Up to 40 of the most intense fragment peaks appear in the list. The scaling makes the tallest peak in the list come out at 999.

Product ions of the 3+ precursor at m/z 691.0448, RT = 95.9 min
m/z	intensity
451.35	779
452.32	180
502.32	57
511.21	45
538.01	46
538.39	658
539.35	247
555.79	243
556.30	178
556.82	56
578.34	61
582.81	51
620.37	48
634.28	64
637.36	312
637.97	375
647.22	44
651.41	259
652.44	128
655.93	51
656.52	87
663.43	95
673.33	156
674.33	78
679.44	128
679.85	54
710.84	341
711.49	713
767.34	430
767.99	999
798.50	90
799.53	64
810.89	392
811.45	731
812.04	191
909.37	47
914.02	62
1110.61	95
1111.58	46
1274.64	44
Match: (+304.21)-LDFETEAYFLSK(+304.21), 90%
Formula: C85[13C]14H149N15[15N]4O28
Precursor mass error: -2.2 ppm
Share of listed intensity explained: 48%
Backbone bonds with an ion: 5 of 11
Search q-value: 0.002
Protein's organism: Streptomyces formicae
Residues the ladder does not order: L1-A7
Peaks accounted for: 451.35 y1, 538.39 y2, 651.41 y3, 798.50 y4, 1110.61 b7, 555.79 b7 2+, 637.36 b8 2+, 710.84 b9 2+, 767.34 b10 2+, 810.89 b11 2+, 663.43 b3-NH3, 511.21 b6-H2O 2+, 452.32 y1 isotope, 539.35 y2 isotope, 1111.58 b7 isotope

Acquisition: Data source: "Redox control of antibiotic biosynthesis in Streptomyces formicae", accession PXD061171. The sample material stems from Streptomyces formicae. Experimental condition: material: whole-cell biomass; medium: SFM agar; time: 5 days growth. Proteins were cut into peptides with trypsin. Acquired on Orbitrap Eclipse with CID. Fragment tolerance: 0.5 m/z.